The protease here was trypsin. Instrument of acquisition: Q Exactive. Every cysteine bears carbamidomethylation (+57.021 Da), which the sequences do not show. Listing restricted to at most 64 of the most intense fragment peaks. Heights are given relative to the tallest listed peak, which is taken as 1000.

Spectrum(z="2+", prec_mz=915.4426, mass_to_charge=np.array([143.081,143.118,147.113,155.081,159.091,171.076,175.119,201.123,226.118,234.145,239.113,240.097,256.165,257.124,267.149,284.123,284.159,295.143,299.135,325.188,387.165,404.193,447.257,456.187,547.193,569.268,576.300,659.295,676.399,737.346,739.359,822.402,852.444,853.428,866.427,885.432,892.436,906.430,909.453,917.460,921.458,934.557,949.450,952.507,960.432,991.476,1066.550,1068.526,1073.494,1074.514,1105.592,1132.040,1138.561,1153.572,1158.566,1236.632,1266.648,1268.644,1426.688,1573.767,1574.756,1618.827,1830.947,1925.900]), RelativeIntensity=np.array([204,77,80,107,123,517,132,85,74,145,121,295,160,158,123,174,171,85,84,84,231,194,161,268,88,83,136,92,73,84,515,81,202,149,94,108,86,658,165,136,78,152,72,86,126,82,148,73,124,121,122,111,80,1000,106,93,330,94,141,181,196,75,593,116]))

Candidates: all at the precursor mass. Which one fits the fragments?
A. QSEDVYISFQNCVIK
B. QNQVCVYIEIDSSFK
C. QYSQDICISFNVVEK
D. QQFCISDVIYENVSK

D, that is, QQFCISDVIYENVSK. Looking at matched b and y ions, we get 1 for A, 1 for B, 1 for C and 13 for D.

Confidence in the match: 0.99
Explained peaks:
ion	m/z
y1	147.113
y2	234.145
y4	447.257
y5	576.300
y6	739.359
y7	852.444
y9	1066.550
y10	1153.572
y11	1266.648
y12	1426.688
y13	1573.767
b2	257.124
b3	404.193
b2-H2O	239.113
b2-NH3	240.097
b3-NH3	387.165
b4-NH3	547.193
b5-H2O	659.295
b8-H2O	960.432
b9-H2O	1073.494
precursor-H2O++	906.430
int IS	201.123